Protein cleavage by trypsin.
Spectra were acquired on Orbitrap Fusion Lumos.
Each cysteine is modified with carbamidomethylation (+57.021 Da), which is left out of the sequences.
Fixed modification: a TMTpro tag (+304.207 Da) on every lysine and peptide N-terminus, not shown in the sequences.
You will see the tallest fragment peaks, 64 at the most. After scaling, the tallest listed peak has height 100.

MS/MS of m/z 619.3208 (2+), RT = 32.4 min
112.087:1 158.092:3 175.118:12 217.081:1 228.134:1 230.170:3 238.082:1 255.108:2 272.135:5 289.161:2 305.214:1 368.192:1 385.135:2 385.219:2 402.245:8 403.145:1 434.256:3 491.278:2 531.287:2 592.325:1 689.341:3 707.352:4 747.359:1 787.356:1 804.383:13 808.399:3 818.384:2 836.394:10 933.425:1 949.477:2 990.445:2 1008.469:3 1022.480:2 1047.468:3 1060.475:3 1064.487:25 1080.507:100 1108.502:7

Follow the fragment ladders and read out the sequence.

Converting the precursor at m/z 619.3208 (2+) to neutral mass gives 1236.627 Da.

y ladder from the C-terminus, baseline water + proton = 19.018:
y1 175.118: +156.100 = R
y2 289.161: +114.043 = N
y3 402.245: +113.084 = L/I
y4 531.287: +129.042 = E
y6 747.359: +216.072 = maybe D + T, or E + S; order not shown
y7 804.383: +57.024 = G
Final y -> MH+: 433.25 = E with the terminal +304.21

b series, N-terminal residue first, counted from a proton (1.007):
b1 434.256: +433.249 = E with the terminal +304.21
b2 491.278: +57.022 = G
b4 707.352: +216.074 = maybe D + T, or E + S; order not shown
b5 836.394: +129.042 = E
b6 949.477: +113.083 = L/I
Delta (MH+ - H2O - last b): 270.15 = maybe N + R; order not shown

Putting the steps together: EG{216.074}ELNR. This is not a full sequence. Read L as L or I.

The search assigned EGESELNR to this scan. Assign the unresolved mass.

216.074 Da is ES, whose residues add up to 216.075.
Calculated mass 1236.627 Da; observed 1236.627 Da.

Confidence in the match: very strong, 99%
Matched peaks: 112.087 -> imm R-NH3, 158.092 -> y1-NH3, 175.118 -> y1, 272.135 -> y2-NH3, 289.161 -> y2, 305.214 -> intact tag, 385.219 -> y3-NH3, 402.245 -> y3, 403.145 -> int GESE, 434.256 -> b1, 491.278 -> b2, 531.287 -> y4, 592.325 -> a3, 689.341 -> b4-H2O, 707.352 -> b4, 747.359 -> y6, 787.356 -> y7-NH3, 804.383 -> y7, 808.399 -> a5, 818.384 -> b5-H2O, 836.394 -> b5, 949.477 -> b6